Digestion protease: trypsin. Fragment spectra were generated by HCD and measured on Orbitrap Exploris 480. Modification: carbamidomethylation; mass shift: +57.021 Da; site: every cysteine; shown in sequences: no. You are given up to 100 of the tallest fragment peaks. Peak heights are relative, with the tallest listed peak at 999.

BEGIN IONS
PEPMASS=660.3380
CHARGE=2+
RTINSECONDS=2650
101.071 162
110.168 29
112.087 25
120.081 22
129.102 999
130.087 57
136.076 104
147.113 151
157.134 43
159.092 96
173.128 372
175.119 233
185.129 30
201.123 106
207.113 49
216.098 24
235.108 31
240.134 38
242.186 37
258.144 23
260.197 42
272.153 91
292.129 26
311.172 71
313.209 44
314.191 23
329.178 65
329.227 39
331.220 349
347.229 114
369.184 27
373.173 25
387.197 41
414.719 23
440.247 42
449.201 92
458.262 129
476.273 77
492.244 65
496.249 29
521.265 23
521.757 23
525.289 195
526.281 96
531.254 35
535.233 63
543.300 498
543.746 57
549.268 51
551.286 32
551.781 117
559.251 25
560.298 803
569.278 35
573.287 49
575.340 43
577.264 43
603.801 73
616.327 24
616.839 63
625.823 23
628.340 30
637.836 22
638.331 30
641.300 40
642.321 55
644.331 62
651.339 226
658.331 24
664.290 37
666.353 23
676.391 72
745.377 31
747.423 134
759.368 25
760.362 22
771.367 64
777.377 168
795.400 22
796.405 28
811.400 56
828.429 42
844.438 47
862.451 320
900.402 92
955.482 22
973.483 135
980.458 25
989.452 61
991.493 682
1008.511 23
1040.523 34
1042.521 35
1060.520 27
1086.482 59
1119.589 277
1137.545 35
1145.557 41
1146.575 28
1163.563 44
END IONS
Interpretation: LSQYGIDPDRR [99%]
Formula: C56H90N18O19
Monoisotopic mass: 1318.6630 Da
Intensity explained: 44%
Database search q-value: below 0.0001
From protein: Phosphoribosylformylglycinamidine synthase (purL, A0A6N2TJN0)
Taxon: Bacteroides intestinalis
Measured neutral mass: 1318.661 Da
Order not shown by the fragments: P8-D9
Assigned peaks: y(1) 175.119, y(2) 331.220, y(4) 543.300, y(5) 658.331, y(7) 828.429, y(7)²⁺ 414.719, y(8) 991.493, y(8)²⁺ 496.249, y(10)²⁺ 603.801, b(2) 201.123, b(3) 329.178, b(4) 492.244, b(5) 549.268, b(7) 777.377, b(9) 989.452, b(10) 1145.557, b(10)²⁺ 573.287, y(2)-H2O 313.209, y(2)-NH3 314.191, y(4)-H2O 525.289, y(5)-NH3 641.300, y(7)-NH3 811.400, y(8)-H2O 973.483, b(3)-H2O 311.172, b(5)-H2O 531.254, b(7)-H2O 759.368, a(2) 173.128, precursor-H2O²⁺ 651.339, internal SQ 216.098, internal QY 292.129, internal YGID 449.201, imm Q 101.071, imm R-NH3 112.087, imm Y 136.076
Probably co-isolated: SLKEDATVESLK, 2+, precursor 660.36. Ions: y(1) 147.113, y(2) 260.197, y(3) 347.229, b(4) 458.262, y(4) 476.273, y(5) 575.340, y(6) 676.391, b(7) 745.377, y(7) 747.423, b(8) 844.438, y(8) 862.451, b(10) 1060.520, y(10) 1119.589